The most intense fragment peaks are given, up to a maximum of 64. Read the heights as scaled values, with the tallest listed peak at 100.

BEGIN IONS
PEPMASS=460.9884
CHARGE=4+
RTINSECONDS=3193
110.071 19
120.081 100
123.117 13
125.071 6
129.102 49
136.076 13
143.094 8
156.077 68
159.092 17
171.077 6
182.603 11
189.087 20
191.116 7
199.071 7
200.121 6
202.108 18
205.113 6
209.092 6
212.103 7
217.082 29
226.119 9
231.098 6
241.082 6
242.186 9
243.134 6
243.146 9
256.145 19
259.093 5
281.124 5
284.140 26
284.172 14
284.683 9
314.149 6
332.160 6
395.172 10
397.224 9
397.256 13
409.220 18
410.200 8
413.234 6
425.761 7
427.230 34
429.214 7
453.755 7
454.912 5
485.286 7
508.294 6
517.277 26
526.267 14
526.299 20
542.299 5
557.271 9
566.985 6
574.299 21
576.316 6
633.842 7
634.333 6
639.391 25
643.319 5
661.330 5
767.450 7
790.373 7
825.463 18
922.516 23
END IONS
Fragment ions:
* 156.077 = y1 +H
* 284.172 = y2 +K
* 397.256 = y3 +I
* 526.299 = y4 +E
* 825.463 = y6 +WL
* 413.234 = y6^2
* 922.516 = y7 +P
* 243.146 = b2 +KN
* 427.230 = b4 +PS
* 574.299 = b5 +F
* 661.330 = b6 +S
* 790.373 = b7 +E
* 517.277 = y8-18^2
* 226.119 = b2-17
* 409.220 = b4-18
* 410.200 = b4-17
* 205.113 = b4-18^2
* 557.271 = b5-17
* 643.319 = b6-18
* 189.087 = SE-28 internal
* 199.071 = SE-18 internal
* 212.103 = NP internal
* 217.082 = SE internal
* 231.098 = EE-28 internal
* 241.082 = EE-18 internal
* 242.186 = IK internal
* 243.134 = LE internal
* 256.145 = PW-28 internal
* 259.093 = EE internal
* 284.140 = PW internal
* 314.149 = PSF-18 internal
* 332.160 = PSF internal
* 397.224 = PWL internal
* 429.214 = WLE internal
* 526.267 = EPWL internal
* 542.299 = WLEI internal
* 767.450 = PWLEIK internal
* 110.071 = H immonium
* 120.081 = F immonium
* 159.092 = W immonium
Peptide call: KNPSFSEEPWLEIKH (99%)
Mods: none | Formula: C85H125N21O25 | Monoisotopic mass: 1839.9155 Da | Error: +4.9 ppm | Explained intensity: 72% | Taxon: Homo sapiens | Precursor neutral mass: 1839.924 Da

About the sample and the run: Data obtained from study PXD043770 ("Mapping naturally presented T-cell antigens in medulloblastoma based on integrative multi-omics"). The material is from Homo sapiens. Recorded for this sample: material: brain tumor tissue; clinical group: medulloblastoma; extract: HLA class II immunoprecipitation (Tü39 and L243). No protease was added before measurement. Instrument: Orbitrap Fusion Lumos; fragmentation: HCD.